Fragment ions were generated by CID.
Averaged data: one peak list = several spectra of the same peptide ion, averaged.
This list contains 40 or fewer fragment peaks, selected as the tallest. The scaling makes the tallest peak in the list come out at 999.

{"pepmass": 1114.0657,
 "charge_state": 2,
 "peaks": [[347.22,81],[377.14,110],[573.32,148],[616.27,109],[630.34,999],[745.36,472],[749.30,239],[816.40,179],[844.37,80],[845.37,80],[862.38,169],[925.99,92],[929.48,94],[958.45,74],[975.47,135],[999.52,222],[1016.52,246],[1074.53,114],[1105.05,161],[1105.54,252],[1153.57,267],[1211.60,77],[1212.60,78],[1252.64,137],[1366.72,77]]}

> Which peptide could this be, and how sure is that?
#1 NDFGSIDILVHSLAN[Deamidated]GPEVTK (confidence 99%)

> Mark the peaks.
347.22  y3
377.14  b3
573.32  y5
616.27  b6-H2O
630.34  y6
745.36  y7
749.30  b7
816.40  y8
844.37  b8-H2O
845.37  b8-H2O M+1
862.38  b8
925.99  y18^2
929.48  y9
975.47  b9
999.52  y19^2
1016.52  y10
1074.53  b10
1105.05  precursor-H2O^2
1105.54  precursor-NH3^2
1153.57  y11
1211.60  b11
1212.60  b11 M+1
1252.64  y12

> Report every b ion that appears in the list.
b3, b7, b8, b9, b10 and b11.

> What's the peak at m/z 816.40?
The signal at m/z 816.40 corresponds to y8, namely the last 8 residues (ANGPEVTK), charge 1+.

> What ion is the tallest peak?
m/z 630.34 represents y6, namely the last 6 residues (GPEVTK), charge 1+.